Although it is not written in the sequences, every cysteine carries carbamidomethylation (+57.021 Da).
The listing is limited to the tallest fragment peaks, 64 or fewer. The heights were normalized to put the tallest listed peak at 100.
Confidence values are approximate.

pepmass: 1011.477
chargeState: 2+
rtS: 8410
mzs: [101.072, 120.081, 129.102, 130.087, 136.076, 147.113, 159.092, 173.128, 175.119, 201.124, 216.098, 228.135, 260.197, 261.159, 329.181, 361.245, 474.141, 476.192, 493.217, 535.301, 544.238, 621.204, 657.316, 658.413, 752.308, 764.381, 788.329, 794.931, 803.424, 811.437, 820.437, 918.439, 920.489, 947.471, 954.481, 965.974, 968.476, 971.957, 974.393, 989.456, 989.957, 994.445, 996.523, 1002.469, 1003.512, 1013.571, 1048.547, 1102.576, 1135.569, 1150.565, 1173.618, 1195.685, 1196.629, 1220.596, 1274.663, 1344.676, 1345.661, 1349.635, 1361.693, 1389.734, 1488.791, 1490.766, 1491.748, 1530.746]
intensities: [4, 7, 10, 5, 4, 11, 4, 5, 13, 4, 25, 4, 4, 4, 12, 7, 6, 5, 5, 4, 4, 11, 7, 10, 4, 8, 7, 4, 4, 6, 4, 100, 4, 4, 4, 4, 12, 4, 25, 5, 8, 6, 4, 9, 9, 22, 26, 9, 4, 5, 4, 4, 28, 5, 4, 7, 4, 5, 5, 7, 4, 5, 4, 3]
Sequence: ADGSWREGDEVTLICSAR - 0.90
Formula: C83H132N26O31S; Monoisotopic mass: 2020.9273 Da; Intensity explained: 42%; Observed mass: 2020.939 Da; Residues the ladder does not order: A1-D2, G3-R6, G8-D9, E10-V11, T12-I14, C15-A17
Matched peaks:
m/z 175.119: y1
m/z 493.217: y4
m/z 820.437: y7
m/z 1048.547: y9
m/z 1220.596: y11
m/z 1349.635: y12
m/z 918.439: y16^2
m/z 974.393: b9
m/z 476.192: y4-NH3
m/z 216.098: a3
m/z 1002.469: precursor-H2O^2
m/z 173.128: int. VT-CO
m/z 201.124: int. VT
m/z 159.092: imm W

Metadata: Origin (species): Homo sapiens. Conditions of this sample: material: cell line; strain: KURAMOCHI. Protein cleavage by trypsin. The technique used to fragment the peptides was HCD.